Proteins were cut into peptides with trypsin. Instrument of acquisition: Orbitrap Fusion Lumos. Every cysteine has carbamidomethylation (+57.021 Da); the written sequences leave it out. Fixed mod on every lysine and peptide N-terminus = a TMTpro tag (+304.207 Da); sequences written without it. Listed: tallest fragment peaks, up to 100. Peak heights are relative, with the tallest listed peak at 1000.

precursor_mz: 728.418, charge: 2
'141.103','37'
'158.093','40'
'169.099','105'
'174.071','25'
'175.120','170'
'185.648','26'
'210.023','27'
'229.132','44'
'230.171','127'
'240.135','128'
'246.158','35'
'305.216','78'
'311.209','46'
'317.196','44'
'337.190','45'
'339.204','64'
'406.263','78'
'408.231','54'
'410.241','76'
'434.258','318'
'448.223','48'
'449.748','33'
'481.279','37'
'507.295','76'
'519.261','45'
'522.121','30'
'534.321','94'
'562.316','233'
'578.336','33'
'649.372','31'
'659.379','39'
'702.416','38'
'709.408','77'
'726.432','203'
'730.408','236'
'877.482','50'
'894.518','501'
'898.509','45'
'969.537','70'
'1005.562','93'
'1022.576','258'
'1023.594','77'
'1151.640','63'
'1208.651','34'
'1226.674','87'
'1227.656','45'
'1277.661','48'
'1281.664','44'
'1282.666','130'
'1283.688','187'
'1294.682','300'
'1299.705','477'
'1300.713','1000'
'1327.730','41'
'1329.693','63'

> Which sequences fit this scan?
EQPAPAAVAAAR
Match probability: 0.99

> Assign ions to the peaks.
- y(10), 894.518
- b(1), 434.258
- y(11), 1022.576
- b(4), 730.408
- b(2), 562.316
- y(8), 726.432
- y(1), 175.120
- internal APA, 240.135
- internal PA, 169.099
- a(2), 534.321
- y(11)-NH3, 1005.562
- cleaved tag, 305.216
- a(1), 406.263
- y(8)-NH3, 709.408
- internal PAPAAV, 507.295
- internal PAAVA, 410.241
- b(7), 969.537
- internal PAAV, 339.204
- y(10)-NH3, 877.482
- b(6), 898.509
- internal PAPA, 337.190
- y(3), 317.196
- y(2)-NH3, 229.132
- y(1)-NH3, 158.093
- b(3), 659.379
- a(4), 702.416
- internal PAAVAA, 481.279
- internal PA-CO, 141.103
- y(2), 246.158

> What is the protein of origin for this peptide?
Isoform 2 of Acid-sensing ion channel 2 (Asic2, Q925H0-2), residues 25 to 36.

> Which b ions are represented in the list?
b1, b2, b3, b4, b6 and b7.

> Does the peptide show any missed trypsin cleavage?
No missed cleavages.

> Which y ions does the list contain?
y1, y2, y3, y8, y10 and y11.